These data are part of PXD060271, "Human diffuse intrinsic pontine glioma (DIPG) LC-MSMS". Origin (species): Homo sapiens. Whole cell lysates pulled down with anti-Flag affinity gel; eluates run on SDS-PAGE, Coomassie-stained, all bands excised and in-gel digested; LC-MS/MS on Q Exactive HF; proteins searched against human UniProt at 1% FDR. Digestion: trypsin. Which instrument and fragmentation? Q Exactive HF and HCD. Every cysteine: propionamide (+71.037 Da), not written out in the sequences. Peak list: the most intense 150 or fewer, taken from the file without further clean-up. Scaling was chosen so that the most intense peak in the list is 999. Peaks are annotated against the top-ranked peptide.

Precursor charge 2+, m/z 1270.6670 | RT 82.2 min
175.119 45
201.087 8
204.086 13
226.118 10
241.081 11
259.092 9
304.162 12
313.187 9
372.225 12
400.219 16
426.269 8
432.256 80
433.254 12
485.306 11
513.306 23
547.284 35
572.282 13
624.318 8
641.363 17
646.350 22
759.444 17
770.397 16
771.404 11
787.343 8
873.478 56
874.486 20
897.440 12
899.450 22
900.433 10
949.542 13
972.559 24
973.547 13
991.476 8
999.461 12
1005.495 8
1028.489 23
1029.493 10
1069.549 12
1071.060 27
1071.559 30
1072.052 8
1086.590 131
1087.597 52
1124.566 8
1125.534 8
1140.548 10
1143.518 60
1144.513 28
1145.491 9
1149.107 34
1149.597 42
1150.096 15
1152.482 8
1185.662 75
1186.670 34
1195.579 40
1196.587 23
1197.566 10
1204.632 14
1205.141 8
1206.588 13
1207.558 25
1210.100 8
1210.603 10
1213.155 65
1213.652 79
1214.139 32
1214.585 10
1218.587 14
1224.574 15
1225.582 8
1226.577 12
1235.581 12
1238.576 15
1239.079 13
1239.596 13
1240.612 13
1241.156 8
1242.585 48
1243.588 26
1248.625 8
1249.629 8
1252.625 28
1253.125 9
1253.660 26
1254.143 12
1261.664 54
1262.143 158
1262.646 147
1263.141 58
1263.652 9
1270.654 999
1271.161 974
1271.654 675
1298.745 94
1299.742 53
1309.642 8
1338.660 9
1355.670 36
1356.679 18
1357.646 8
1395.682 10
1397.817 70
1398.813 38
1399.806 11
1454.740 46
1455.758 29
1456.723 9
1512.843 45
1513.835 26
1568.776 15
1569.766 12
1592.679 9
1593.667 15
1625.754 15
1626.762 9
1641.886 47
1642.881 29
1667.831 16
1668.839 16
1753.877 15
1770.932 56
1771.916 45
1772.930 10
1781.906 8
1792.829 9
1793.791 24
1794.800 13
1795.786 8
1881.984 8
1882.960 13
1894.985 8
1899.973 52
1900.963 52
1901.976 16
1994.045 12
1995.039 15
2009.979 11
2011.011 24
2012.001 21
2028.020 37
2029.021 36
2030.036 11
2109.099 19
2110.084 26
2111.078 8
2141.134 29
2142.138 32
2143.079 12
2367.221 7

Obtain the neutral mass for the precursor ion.
The m/z less the proton mass (1.00728), all multiplied by 2, is 2539.319 Da.

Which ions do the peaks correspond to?
ion	m/z
y1	175.119
y2	304.162
y3	432.256
y4	547.284
y5	646.350
y6	759.444
y7	873.478
y8	972.559
y9	1086.590
y10	1185.662
y11	1298.745
y12	1397.817
y13	1512.843
y14	1641.886
y15	1770.932
y16	1899.973
y17	2028.020
y18	2141.134
y18²⁺	1071.060
y20²⁺	1149.107
y21²⁺	1213.155
b4	400.219
b5	513.306
b6	641.363
b7	770.397
b8	899.450
b9	1028.489
b10	1143.518
b11	1242.585
b12	1355.670
b13	1454.740
b14	1568.776
b15	1667.831
b16	1781.906
b17	1894.985
b18	1994.045
b19	2109.099
y15-NH3	1753.877
y16-H2O	1881.984
y16-NH3	1882.960
y17-NH3	2011.011
y21-NH3²⁺	1204.632
b2-H2O	226.118
b11-H2O	1224.574
b12-NH3	1338.660
a4	372.225
a5	485.306
a11	1214.585
prec-H2O²⁺	1261.664
prec-NH3²⁺	1262.143
EE-H2O internal	241.081
EE internal	259.092
VNV internal	313.187
VLVN internal	426.269
b7 isotope	771.404
y7 isotope	874.486
b9 isotope	1029.493
y18²⁺ isotope	1071.559
y18²⁺ 2nd isotope	1072.052
y9 isotope	1087.597
b10 isotope	1144.513
y10 isotope	1186.670
y21-NH3²⁺ isotope	1205.141
y21²⁺ isotope	1213.652
b11-H2O isotope	1225.582
b11 isotope	1243.588
prec-NH3²⁺ isotope	1262.646
prec-NH3²⁺ 2nd isotope	1263.141
prec-NH3²⁺ 3rd isotope	1263.652
y11 isotope	1299.742
b12 isotope	1356.679
y12 isotope	1398.813
y12 2nd isotope	1399.806
y13 isotope	1513.835
y14 isotope	1642.881
b15 isotope	1668.839
y16 isotope	1900.963
y16 2nd isotope	1901.976
b18 isotope	1995.039
y17-NH3 isotope	2012.001
y17 isotope	2029.021
y17 2nd isotope	2030.036
y18 isotope	2142.138

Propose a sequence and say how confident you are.
  DKGVLQEEEDVLVNVNLVDKER | 0.99

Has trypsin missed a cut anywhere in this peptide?
The peptide has 2, after K2 and K20.

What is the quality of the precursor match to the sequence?
The deviation from the calculated m/z of 1270.6638 is +2.6 ppm.